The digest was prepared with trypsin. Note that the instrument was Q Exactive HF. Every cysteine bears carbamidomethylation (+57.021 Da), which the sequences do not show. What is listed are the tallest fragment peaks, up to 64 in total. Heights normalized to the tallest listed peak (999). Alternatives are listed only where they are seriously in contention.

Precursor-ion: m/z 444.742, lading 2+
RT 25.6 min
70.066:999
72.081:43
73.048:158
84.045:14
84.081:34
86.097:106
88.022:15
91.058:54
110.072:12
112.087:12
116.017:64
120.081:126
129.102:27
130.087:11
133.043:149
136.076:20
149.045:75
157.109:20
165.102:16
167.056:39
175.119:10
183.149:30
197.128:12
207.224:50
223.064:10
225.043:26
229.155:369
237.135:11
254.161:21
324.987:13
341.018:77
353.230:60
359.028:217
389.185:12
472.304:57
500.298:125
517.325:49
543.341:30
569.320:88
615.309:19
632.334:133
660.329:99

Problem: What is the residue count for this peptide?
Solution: Length: 7 residues.

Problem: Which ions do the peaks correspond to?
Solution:
70.066: imm(P)
229.155: y2
133.043: imm(C(cam))
632.334: a5
120.081: imm(F)
500.298: b4
86.097: imm(L/I)
660.329: b5
353.230: b3
472.304: a4
72.081: imm(V)
254.161: b2
112.087: imm(R-NH3)
389.185: y3
197.128: int(PV)
237.135: b2-NH3

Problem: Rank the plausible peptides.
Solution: RPVFCPL
Confidence: 0.85

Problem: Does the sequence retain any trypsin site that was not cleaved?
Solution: Zero.

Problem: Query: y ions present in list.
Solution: y2 and y3.

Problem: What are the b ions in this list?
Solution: b2, b3, b4 and b5.

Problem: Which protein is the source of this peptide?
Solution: E3 ubiquitin-protein ligase RNF125 (Rnf125, Q9D9R0), residues 167 to 173.